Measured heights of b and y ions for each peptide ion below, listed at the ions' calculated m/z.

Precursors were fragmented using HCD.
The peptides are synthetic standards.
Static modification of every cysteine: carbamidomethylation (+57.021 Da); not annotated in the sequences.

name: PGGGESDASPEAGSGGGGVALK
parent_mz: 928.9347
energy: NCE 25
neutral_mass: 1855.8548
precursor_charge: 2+
mz: [147.113, 155.081, 212.103, 260.197, 269.124, 331.234, 398.167, 485.199, 487.324, 600.226, 601.367, 658.388, 671.263, 745.420, 758.295, 802.442, 873.479, 984.391, 1002.521, 1055.428, 1099.574, 1186.606, 1257.643, 1372.670, 1427.567, 1459.702]
intensity: [20, 5, 10, 17, 7, 26, 31, 13, 6, 48, 7, 14, 22, 10, 72, 25, 20, 9, 5, 13, 100, 36, 24, 12, 5, 12]
ann: ["y_1", "b_2", "b_3", "y_2", "b_4", "y_3", "b_5", "b_6", "y_5", "b_7", "y_7", "y_8", "b_8", "y_9", "b_9", "y_10", "y_11", "b_11", "y_12", "b_12", "y_13", "y_14", "y_15", "y_16", "b_18", "y_17"]

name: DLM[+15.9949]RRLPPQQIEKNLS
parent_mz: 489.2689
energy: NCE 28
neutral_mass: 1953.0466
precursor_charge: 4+
mz: [106.050, 219.134, 229.118, 267.818, 300.169, 352.203, 375.206, 401.224, 416.232, 449.750, 461.272, 480.261, 498.276, 562.306, 579.314, 590.314, 617.009, 626.335, 688.356, 703.398, 747.398, 811.446, 831.457]
intensity: [63, 4, 19, 5, 4, 6, 15, 61, 5, 29, 14, 33, 9, 100, 26, 50, 11, 72, 10, 20, 6, 16, 6]
ann: ["y_1", "y_2", "b_2", "b_6^3+", "b_7^3+", "y_6^2+", "b_9^3+", "b_6^2+", "y_7^2+", "b_7^2+", "y_4", "y_8^2+", "b_8^2+", "b_9^2+", "b_14^3+", "y_5", "b_15^3+", "b_10^2+", "b_5", "y_6", "b_12^2+", "b_13^2+", "y_7"]

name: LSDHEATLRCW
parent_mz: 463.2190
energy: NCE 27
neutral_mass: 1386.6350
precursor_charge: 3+
mz: [201.123, 205.097, 227.108, 291.630, 317.660, 327.148, 365.128, 368.184, 377.672, 403.703, 512.265, 521.229, 536.753, 582.252, 592.280, 594.267, 634.313, 637.783, 653.289, 735.361, 754.337, 806.398, 935.440, 1072.499]
intensity: [2, 2, 1, 2, 1, 1, 3, 1, 1, 1, 2, 12, 21, 2, 4, 13, 13, 100, 4, 13, 3, 14, 9, 1]
ann: ["b_2", "y_1", "b_4^2+", "b_5^2+", "y_4^2+", "b_6^2+", "y_2", "y_5^2+", "b_7^2+", "y_6^2+", "b_9^2+", "y_3", "y_8^2+", "b_5", "b_10^2+", "y_9^2+", "y_4", "y_10^2+", "b_6", "y_5", "b_7", "y_6", "y_7", "y_8"]

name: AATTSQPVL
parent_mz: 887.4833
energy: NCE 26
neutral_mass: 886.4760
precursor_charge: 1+
mz: [328.223, 345.177, 432.209, 456.282, 560.267, 644.361, 657.320, 745.409, 756.389]
intensity: [100, 20, 19, 23, 85, 8, 8, 9, 30]
ann: ["y_3", "b_4", "b_5", "y_4", "b_6", "y_6", "b_7", "y_7", "b_8"]

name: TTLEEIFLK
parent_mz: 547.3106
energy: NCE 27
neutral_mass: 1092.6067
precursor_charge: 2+
mz: [147.113, 203.103, 260.197, 316.187, 389.721, 407.265, 445.229, 446.263, 496.787, 520.349, 574.272, 649.392, 687.356, 778.435, 834.424, 891.519, 947.508, 992.566]
intensity: [7, 46, 5, 2, 1, 9, 3, 15, 6, 7, 2, 20, 1, 53, 1, 100, 1, 9]
ann: ["y_1", "b_2", "y_2", "b_3", "y_6^2+", "y_3", "b_4", "y_7^2+", "y_8^2+", "y_4", "b_5", "y_5", "b_6", "y_6", "b_7", "y_7", "b_8", "y_8"]

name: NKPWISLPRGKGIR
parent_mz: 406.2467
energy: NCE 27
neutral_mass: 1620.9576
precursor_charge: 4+
mz: [175.119, 243.145, 261.836, 263.642, 288.203, 299.531, 320.184, 328.542, 340.198, 343.725, 345.224, 363.700, 366.237, 392.251, 448.793, 460.614, 492.309, 503.312, 526.277, 530.341, 548.851, 639.361, 639.378, 641.891, 690.417, 726.393]
intensity: [3, 2, 2, 2, 1, 1, 1, 2, 1, 1, 1, 1, 1, 38, 11, 11, 100, 3, 15, 1, 11, 1, 1, 4, 1, 1]
ann: ["y_1", "b_2", "y_7^3+", "b_4^2+", "y_2", "y_8^3+", "b_5^2+", "y_9^3+", "b_3", "y_6^2+", "y_3", "b_6^2+", "y_10^3+", "y_7^2+", "y_8^2+", "y_12^3+", "y_9^2+", "y_13^3+", "b_4", "y_5", "y_10^2+", "b_5", "b_11^2+", "y_11^2+", "y_12^2+", "b_6"]